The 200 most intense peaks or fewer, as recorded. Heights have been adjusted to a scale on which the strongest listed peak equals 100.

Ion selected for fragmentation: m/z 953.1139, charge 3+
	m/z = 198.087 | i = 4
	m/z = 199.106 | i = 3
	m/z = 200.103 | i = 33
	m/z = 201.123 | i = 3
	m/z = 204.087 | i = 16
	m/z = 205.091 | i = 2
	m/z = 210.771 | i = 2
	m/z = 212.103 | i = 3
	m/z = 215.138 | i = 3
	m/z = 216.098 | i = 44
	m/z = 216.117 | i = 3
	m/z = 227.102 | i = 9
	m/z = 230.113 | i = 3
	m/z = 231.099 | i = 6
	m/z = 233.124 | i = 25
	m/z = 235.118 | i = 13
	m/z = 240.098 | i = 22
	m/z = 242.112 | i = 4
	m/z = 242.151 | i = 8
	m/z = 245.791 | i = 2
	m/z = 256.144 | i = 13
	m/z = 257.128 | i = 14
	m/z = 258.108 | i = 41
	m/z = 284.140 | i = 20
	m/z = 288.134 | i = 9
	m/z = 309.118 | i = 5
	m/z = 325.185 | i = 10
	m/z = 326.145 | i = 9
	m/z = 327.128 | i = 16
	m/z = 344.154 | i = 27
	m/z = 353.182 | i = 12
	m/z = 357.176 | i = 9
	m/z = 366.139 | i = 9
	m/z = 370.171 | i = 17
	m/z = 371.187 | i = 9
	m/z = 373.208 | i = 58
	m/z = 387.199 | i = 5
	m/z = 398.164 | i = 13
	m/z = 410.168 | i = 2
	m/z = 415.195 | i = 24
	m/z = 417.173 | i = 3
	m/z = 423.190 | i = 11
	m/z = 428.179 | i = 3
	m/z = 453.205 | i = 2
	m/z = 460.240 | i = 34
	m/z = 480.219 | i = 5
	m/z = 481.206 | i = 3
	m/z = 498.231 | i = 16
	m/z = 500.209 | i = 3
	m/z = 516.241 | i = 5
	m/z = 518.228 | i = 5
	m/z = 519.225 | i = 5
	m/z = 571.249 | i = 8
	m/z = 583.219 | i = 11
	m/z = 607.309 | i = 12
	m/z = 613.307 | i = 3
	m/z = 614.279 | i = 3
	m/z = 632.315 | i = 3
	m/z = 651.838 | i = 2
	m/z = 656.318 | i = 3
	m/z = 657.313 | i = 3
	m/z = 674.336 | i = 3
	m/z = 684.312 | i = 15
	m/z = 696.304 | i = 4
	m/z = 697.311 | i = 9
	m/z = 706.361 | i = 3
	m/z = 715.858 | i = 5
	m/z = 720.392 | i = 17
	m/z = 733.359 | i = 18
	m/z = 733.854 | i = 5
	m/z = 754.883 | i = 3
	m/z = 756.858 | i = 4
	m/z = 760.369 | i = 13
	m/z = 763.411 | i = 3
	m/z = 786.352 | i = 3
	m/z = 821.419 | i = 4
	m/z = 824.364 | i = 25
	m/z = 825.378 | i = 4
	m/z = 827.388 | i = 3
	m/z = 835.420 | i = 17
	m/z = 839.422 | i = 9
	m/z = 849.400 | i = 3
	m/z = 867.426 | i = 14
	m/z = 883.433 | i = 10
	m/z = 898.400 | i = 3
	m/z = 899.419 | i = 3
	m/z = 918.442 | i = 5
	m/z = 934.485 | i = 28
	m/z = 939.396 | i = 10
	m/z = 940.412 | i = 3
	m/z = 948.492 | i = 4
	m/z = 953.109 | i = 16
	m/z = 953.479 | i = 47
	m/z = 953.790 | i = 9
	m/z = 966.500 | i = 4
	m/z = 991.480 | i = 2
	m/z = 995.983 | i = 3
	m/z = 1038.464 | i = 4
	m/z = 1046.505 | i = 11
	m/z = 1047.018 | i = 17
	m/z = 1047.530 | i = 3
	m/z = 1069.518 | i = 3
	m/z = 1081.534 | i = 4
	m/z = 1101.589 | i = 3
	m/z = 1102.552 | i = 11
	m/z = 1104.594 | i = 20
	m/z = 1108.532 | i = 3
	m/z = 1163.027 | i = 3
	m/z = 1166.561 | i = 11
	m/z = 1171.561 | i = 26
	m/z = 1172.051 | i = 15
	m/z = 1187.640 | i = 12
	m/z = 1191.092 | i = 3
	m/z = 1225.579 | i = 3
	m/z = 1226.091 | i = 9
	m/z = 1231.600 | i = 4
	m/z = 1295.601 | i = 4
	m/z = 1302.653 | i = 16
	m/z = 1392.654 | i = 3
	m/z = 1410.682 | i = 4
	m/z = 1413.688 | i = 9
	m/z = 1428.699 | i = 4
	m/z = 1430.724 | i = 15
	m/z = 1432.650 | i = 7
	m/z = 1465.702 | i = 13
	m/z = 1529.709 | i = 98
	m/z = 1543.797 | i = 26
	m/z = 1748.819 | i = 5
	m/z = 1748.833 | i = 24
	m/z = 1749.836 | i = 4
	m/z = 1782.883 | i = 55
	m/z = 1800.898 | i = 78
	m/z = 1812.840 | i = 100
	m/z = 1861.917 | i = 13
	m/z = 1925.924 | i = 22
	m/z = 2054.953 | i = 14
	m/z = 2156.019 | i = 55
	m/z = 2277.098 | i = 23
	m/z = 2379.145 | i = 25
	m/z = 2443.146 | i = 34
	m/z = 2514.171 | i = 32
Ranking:
#1 SGAQATWTELPWPHEKVDGALC(+57.02)M(+15.99)EK	0.99
Modified residues: carbamidomethylation on C22 and oxidation on M23
Formula: C125H189N33O40S2
Protein match: Hemopexin (HPX, P02790)
Protein positions: 387-411
Measured neutral mass: 2856.320 Da
Peak identities:
mz,ion
198.087,b3-H2O
212.103,y3++
216.098,b3
242.151,int(GAL)
326.145,b4-H2O
327.128,b4-NH3
344.154,b4
357.176,int(DGAL)
387.199,a5
398.164,b5-NH3
415.195,b5
423.190,y3
498.231,b6-H2O
516.241,b6
518.228,int(TWTE)
519.225,y4-CH4SO
583.219,y4
684.312,b7-H2O
696.304,y5
756.858,y13-NH3++
760.369,y7-CH4SO
786.352,b8-NH3
824.364,y7
849.400,y14-H2O++
898.400,y15-NH3++
939.396,y8
953.109,precursor+++
1038.464,y9
1069.518,y18-H2O++
1081.534,b20++
1102.552,y10-CH4SO
1163.027,y19-NH3++
1166.561,y10
1171.561,y19++
1231.600,y11-CH4SO
1295.601,y11
1432.650,y12
1465.702,y13-CH4SO
1529.709,y13
1748.833,y15-CH4SO
1749.836,y15-CH4SO 13C
1812.840,y15
1861.917,y16-CH4SO
1925.924,y16
2054.953,y17
2156.019,y18
2379.145,y20-CH4SO
2443.146,y20
2514.171,y21

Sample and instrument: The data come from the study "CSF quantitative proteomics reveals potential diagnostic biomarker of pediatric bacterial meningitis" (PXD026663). The origin of the sample is Homo sapiens. Conditions of this sample: material: cerebrospinal fluid. enzyme=trypsin. Data were collected on Q Exactive. Fragment m/z values are singly charged equivalents where a charge could be assigned, and as recorded otherwise.